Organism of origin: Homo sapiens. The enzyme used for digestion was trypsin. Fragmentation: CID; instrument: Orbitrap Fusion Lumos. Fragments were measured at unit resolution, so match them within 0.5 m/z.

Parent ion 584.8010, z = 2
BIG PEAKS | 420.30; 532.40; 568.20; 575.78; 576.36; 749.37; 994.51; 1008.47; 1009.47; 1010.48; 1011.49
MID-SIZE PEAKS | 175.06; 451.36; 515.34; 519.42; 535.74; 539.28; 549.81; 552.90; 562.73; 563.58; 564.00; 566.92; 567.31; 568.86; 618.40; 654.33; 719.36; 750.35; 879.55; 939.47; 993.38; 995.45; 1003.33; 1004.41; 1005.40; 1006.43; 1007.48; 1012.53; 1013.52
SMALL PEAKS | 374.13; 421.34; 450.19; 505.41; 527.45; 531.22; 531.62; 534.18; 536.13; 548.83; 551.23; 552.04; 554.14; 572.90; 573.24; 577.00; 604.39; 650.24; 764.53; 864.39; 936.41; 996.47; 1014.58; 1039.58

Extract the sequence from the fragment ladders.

The 2+ precursor at m/z 584.8010 corresponds to a neutral mass of 1167.587 Da.

y ladder, read from the C-terminal end, beginning with water plus a proton (19.018):
y1 175.06: +156.04 = R
y3 450.19: +275.13 = a gap that could be C(+57.02) + D, or F + Q, or M(+15.99) + Q
y4 551.23: +101.04 = T
y5 650.24: +99.01 = V
y6 749.37: +99.13 = V
Delta mass, final y ion to intact peptide (MH+): 419.22 = D with the terminal +304.21

Reading from the N-terminal end, the b series starts at a proton (1.007):
b1 420.30: +419.29 = D with the terminal +304.21
b2 519.42: +99.12 = V
b3 618.40: +98.98 = V
b4 719.36: +100.96 = T
b5 879.55: +160.19 = C(+57.02)
b6 994.51: +114.96 = D
Beyond the last b ion, up to the whole peptide (MH+, less water): 156.07 = R

Result: [TMTpro]-DVVTC[Carbamidomethyl]DR, 1167.588 Da (calculated).

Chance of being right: 98%
Assignments:
  175.06 y1
  450.19 y3
  551.23 y4
  650.24 y5
  749.37 y6
  420.30 b1
  519.42 b2
  618.40 b3
  719.36 b4
  879.55 b5
  994.51 b6
  534.18 y4-NH3
  575.78 parent-H2O^2+
  421.34 b1 iso1
  750.35 y6 iso1
  995.45 b6 iso1